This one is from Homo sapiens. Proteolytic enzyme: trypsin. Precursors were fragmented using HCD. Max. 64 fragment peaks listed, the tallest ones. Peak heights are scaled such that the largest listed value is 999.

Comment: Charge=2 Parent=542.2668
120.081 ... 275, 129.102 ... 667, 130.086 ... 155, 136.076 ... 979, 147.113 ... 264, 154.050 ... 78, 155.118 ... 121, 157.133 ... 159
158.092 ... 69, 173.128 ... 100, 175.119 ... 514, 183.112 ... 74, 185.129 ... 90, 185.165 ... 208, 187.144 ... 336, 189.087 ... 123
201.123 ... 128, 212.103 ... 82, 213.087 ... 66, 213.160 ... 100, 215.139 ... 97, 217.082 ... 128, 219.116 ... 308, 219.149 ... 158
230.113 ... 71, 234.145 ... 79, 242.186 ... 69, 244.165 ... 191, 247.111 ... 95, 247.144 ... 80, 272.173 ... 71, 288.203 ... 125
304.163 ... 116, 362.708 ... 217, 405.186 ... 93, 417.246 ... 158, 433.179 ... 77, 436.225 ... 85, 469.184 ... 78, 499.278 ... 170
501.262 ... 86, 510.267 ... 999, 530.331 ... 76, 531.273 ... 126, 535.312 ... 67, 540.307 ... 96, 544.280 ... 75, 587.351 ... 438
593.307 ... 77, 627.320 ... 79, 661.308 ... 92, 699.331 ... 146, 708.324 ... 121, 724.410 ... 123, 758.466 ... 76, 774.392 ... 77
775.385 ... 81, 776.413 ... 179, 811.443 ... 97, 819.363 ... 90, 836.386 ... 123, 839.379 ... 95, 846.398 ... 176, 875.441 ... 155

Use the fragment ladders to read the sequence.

A neutral mass of 1082.519 Da follows from the precursor at m/z 542.2668 with charge 2+.

y ions read from the C-terminal end; the starting point is water plus a proton (19.018):
y1 175.119: +156.101 = R
y2 304.163: +129.044 = E
y3 417.246: +113.083 = L/I
y4 530.331: +113.085 = L/I
y5 587.351: +57.020 = G
y6 724.410: +137.059 = H
How far from the last y ion to MH+? 359.12 = a gap of unknown composition

These singly charged ions give only part of the sequence: <gap 359.12>HGLLER. L = Leu or Ile.

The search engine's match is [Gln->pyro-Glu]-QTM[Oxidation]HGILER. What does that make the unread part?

[Gln->pyro-Glu]-QTM[Oxidation] weighs 359.115, for the gap of 359.12.
Calculated mass 1082.518 Da; observed 1082.519 Da.

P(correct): 99%
What each peak is:
175.12 → y(1)
304.16 → y(2)
417.25 → y(3)
530.33 → y(4)
587.35 → y(5)
724.41 → y(6)
362.71 → y(6)²⁺
436.23 → y(7)²⁺
213.09 → b(2)
158.09 → y(1)-NH3
510.27 → parent-CH4SO²⁺